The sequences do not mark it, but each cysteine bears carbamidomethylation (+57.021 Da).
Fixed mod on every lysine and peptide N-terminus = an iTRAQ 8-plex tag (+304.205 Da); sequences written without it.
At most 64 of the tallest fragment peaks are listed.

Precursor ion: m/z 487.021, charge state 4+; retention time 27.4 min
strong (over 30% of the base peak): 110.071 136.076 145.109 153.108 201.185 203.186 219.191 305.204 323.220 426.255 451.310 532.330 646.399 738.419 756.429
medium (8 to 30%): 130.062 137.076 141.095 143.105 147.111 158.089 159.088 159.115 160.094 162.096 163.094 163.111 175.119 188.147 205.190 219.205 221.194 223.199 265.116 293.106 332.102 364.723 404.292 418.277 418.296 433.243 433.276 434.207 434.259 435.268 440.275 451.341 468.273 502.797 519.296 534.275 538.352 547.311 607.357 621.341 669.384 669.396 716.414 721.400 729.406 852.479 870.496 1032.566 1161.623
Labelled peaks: 451.31: y1 +K; 538.35: y2 +S; 418.30: b1 +L; 532.33: b2 +N; 669.40: b3 +H; 756.43: b4 +S; 435.27: b5^2 +L; 1032.57: b6 +Y; 1161.62: b7 +E; 738.42: b4-18; 852.48: b5-17; 426.26: b5-18^2; 110.07: immonium H; 136.08: immonium Y
Assignment: LNHSLYEVM(+15.99)SK
P(correct): 0.99
Modifications: oxidation on M9
Chemical formula: C72[13C]14H141N21[15N]2O25S
Theoretical neutral mass: 1944.0600 Da
Intensity explained: 35%
Backbone bonds with an ion: 9 of 10
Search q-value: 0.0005
Protein: BAR domain-containing protein (BIN2, A0ABI7ZQ20)
Residues: 227-237
Measured neutral mass: 1944.055 Da
Residues whose order the peaks leave open: V8-M9

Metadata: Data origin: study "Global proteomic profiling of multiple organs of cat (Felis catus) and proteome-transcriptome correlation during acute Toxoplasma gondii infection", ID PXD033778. Derived from Felis catus. Sample details: time: 7 days post-infection. Proteolysis: trypsin. The data come from TripleTOF 5600.